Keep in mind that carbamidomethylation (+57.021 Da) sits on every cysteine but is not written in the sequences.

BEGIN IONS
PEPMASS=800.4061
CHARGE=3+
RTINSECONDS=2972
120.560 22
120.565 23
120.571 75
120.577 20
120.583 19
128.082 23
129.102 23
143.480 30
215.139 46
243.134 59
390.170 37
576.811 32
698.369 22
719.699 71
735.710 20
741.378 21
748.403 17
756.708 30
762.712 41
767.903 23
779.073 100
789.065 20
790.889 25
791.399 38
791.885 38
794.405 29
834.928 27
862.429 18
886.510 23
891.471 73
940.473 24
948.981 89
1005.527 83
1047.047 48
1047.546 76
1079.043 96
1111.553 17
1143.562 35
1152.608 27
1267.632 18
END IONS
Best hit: IEM(+15.99)LDLCLKDHEVNIRDAAK (confident)
Modified residues: oxidation on M3
Elemental formula: C101H171N29O34S2
Calculated monoisotopic mass: 2398.1985 Da
Explained intensity: 69%
Backbone bonds with an ion: 10 of 19
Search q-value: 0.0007
Source protein: Condensin complex subunit capg-1 (capg-1, G5EFJ4)
Protein positions: 341-360
Measured neutral mass: 2398.196 Da
Fragment assignments: y1-H2O 129.10 | a2 215.14 | b2 243.13 | b3 390.17 | y10++ 576.81 | y12++ 698.37 | y18+++ 719.70 | y19+++ 762.71 | precursor-CH4SO+++ 779.07 | precursor-H2O+++ 794.41 | y14++ 834.93 | y8 886.51 | y15++ 891.47 | y16-NH3++ 940.47 | y16++ 948.98 | y17++ 1005.53 | y18-CH4SO++ 1047.05 | y18-CH4SO++ 13C 1047.55 | y18++ 1079.04 | y19++ 1143.56 | y10 1152.61 | y11 1267.63

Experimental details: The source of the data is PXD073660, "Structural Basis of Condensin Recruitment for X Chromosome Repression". Sample: Caenorhabditis elegans. Conditions of this sample: treatment: BS3 cross-linking; dose: 0.5 mM BS3; extract: in-gel trypsin digest of cross-linked bands. The protease used was trypsin. Which instrument? Orbitrap Ascend.